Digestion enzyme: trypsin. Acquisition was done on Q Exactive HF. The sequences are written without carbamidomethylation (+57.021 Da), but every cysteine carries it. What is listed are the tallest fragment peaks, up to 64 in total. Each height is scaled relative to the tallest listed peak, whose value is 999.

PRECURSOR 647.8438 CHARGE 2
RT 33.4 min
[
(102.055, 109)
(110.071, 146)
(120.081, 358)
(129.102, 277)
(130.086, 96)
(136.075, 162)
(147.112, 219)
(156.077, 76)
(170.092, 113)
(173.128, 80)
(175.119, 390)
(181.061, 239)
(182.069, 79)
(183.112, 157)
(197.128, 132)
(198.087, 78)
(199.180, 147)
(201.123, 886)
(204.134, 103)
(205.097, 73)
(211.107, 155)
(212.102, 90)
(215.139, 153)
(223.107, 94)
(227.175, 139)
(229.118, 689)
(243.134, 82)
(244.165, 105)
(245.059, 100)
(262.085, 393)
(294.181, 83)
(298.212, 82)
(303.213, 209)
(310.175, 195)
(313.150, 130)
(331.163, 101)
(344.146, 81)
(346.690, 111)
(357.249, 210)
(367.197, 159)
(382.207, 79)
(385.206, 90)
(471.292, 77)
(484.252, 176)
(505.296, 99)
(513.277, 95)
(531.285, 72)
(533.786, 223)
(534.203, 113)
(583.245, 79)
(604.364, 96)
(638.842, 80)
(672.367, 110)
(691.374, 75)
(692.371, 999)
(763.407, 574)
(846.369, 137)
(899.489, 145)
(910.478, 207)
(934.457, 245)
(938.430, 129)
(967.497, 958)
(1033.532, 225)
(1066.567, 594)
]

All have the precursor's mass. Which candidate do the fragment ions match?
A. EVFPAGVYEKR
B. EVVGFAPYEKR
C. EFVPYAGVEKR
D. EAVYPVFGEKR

EVVGFAPYEKR, candidate B. Matched b and y ions: 5 for A, 13 for B, 2 for C and 2 for D.

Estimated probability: 99%
Ion assignments: y1 at 175.119; y2 at 303.213; y5 at 692.371; y5++ at 346.690; y6 at 763.407; y6++ at 382.207; y7 at 910.478; y8 at 967.497; y8++ at 484.252; y9 at 1066.567; y9++ at 533.786; b2 at 229.118; b4 at 385.206; b2-H2O at 211.107; b3-H2O at 310.175; b4-H2O at 367.197; a1 at 102.055; a2 at 201.123; precursor-H2O++ at 638.842; internal-GF at 205.097; imm. F at 120.081; imm. Y at 136.075